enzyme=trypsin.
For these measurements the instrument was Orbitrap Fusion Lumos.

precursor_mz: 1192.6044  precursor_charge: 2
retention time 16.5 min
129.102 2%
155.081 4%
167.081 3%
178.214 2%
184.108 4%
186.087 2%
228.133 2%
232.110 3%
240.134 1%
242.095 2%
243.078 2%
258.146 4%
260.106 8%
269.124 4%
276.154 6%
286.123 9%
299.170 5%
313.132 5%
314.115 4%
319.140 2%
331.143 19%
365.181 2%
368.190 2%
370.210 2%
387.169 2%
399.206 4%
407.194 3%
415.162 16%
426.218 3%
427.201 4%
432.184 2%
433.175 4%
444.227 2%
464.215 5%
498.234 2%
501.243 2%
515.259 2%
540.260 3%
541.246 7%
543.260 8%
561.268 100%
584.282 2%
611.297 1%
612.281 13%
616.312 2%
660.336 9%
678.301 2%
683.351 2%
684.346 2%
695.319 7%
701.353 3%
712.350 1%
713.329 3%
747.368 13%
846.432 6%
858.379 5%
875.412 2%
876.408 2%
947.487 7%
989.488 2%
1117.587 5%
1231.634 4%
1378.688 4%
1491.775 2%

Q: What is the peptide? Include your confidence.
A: QMALNATYIFNGLTVSVPGMEK [near certain]

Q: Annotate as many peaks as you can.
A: 561.268 y5, 331.143 b3, 415.162 int(PGME), 612.281 b6-NH3, 747.368 y7, 286.123 int(PGM), 660.336 y6, 260.106 b2, 543.260 y5-H2O, 947.487 y9, 541.246 b5-NH3, 276.154 y2, 846.432 y8, 313.132 b3-H2O, 299.170 int(ALN), 464.215 y4, 1117.587 y11, 1231.634 y12, 314.115 b3-NH3, 155.081 int(PG), 258.146 y2-H2O, 427.201 b4-NH3, 1378.688 y13, 426.218 b4-H2O, 713.329 b7-NH3, 407.194 y3, 540.260 b5-H2O, 232.110 a2, 444.227 b4, 319.140 int(FNG), 228.133 int(LN), 242.095 b2-H2O, 243.078 b2-NH3, 989.488 b9-NH3, 1491.775 y14, 370.210 int(ALNA), 876.408 b8-H2O 13C, 616.312 y12 2+, 875.412 b8-H2O, 186.087 int(NA), 129.102 y1-H2O, 712.350 b7-H2O, 611.297 b6-H2O

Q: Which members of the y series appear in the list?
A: y2, y3, y4, y5, y6, y7, y8, y9, y11, y12, y13 and y14.

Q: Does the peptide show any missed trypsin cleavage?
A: No missed sites.

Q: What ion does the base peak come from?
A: The annotation at m/z 561.268 is y5, which stands for the last 5 residues (PGMEK), charge 1+.

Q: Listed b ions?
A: b2, b3 and b4.